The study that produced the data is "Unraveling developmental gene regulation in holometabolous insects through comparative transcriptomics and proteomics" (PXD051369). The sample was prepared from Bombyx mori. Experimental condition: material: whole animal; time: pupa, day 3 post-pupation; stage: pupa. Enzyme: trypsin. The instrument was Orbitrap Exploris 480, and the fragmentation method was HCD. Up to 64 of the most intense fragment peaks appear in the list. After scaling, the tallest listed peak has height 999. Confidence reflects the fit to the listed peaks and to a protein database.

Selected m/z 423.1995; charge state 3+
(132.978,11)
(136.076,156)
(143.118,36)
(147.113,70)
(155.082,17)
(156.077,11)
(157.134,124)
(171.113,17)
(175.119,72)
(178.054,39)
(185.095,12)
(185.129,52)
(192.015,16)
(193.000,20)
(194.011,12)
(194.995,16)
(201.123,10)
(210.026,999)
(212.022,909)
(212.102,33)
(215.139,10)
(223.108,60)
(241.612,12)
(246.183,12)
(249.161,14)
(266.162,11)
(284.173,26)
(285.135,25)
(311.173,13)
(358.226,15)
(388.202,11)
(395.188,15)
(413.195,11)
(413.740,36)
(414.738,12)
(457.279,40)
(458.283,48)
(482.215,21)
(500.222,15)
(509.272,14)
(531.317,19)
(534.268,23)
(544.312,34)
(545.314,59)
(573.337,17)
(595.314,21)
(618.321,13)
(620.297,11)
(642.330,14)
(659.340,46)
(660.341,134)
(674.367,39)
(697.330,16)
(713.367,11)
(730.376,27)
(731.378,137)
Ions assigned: y1 +K = 147.113 | y2 +H = 284.173 | y4 +SY = 534.268 | y5 +Y = 697.330 | b2 +HF = 285.135 | b3 +Q = 413.195 | b4 +S = 500.222 | y2-H2O = 266.162 | b3-H2O = 395.188 | b4-H2O = 482.215 | b4-H2O²⁺ = 241.612 | immonium Y = 136.076
Candidate: HFQSAYSYHK
Estimated confidence: 90%
Mods: none
Formula: C59H78N16O16
Protein match: Uncharacterized protein (A0A8R2M5H8)
Position in protein: 242-251
Order not fixed by the main ion series: H1-F2, S7-Y8
Likely interfering peptide: LADSPNVK (2+), giving b2 = 185.129 | y2 = 246.183 | y4 = 457.279 | y5 = 544.312 | y6 = 659.340 | y7 = 730.376